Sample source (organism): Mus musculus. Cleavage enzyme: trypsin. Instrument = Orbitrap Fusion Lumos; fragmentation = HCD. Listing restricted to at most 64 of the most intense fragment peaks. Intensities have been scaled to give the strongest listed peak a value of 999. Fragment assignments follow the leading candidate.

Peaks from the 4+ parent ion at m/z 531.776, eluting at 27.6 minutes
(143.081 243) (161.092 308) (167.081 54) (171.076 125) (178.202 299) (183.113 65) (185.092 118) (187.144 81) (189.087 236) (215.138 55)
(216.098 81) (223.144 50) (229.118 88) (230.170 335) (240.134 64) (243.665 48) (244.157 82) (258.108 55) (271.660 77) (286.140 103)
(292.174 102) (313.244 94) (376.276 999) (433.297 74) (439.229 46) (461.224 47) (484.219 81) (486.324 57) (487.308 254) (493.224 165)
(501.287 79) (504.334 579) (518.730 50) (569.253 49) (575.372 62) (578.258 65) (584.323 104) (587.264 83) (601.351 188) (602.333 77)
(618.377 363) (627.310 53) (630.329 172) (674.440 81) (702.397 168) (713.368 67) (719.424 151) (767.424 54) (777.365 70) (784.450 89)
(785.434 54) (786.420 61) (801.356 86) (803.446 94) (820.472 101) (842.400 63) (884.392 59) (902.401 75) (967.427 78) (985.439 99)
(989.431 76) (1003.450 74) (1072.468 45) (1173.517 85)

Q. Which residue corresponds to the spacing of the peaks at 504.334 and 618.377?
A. The separation is 114.043, consistent with asparagine (N) at residue mass 114.043.

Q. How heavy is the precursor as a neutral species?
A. 2123.075 Da, where the mass equals 4 times (m/z − 1.00728).

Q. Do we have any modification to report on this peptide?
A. Affirmative: oxidation on M9 and a TMT 6/10/11-plex tag on K17.

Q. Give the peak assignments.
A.
* 161.092 = a2
* 171.076 = b2-H2O
* 187.144 = int. TL-CO
* 189.087 = b2
* 215.138 = int. TL
* 216.098 = int. TN
* 230.170 = cleaved tag
* 244.157 = y2-NH3^2+
* 258.108 = b3-H2O
* 376.276 = y1
* 439.229 = int. STLH
* 486.324 = y2-H2O
* 487.308 = y2-NH3
* 504.334 = y2
* 587.264 = b11-H2O^2+
* 601.351 = y3-NH3
* 618.377 = y3
* 627.310 = b6
* 702.397 = y4-NH3
* 719.424 = y4
* 803.446 = y5-NH3
* 820.472 = y5
* 842.400 = b8
* 989.431 = b9
* 1072.468 = b10-H2O
* 1173.517 = b11-H2O

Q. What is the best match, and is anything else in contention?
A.
#1 STSTLHTNM(ox)TTLTTNQK(tmt) [secure, 99%]

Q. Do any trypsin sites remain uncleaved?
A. No.